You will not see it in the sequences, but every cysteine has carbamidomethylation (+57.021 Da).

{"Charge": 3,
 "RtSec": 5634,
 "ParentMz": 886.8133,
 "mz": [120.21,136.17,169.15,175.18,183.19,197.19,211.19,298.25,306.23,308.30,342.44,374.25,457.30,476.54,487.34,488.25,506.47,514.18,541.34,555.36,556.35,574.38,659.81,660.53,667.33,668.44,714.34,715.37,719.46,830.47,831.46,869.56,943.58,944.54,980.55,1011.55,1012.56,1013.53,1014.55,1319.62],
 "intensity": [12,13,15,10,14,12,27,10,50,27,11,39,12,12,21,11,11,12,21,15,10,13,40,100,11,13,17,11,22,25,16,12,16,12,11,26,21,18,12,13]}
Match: (+26)-LAYLSQQLTQPAPPLPVTPVPDMR (fairly confident, 90%)
Calculated mass: 2657.4251 Da
Error: -2.6 ppm
Explained intensity: 46%
Cleavages seen: 12 of 23
Precursor neutral mass: 2657.418 Da
Identified fragments: 175.18: y1, 306.23: y2, 714.34: y6, 1011.55: y9, 506.47: y9^2+, 659.81: y12^2+, 211.19: b2, 374.25: b3, 487.34: b4, 574.38: b5, 830.47: b7, 943.58: b8, 719.46: b13^2+, 183.19: a2, 136.17: imm. Y, 831.46: b7 isotope

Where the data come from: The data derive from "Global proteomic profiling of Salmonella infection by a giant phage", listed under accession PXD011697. Conditions of this sample: organism: Salmonella enterica serovar Typhimurium; material: cells; medium: M9CA medium with glucose. The peptides come from proteins digested with trypsin. The instrument in this experiment was Orbitrap Fusion Lumos. Fragment m/z values are accurate only to about 0.5.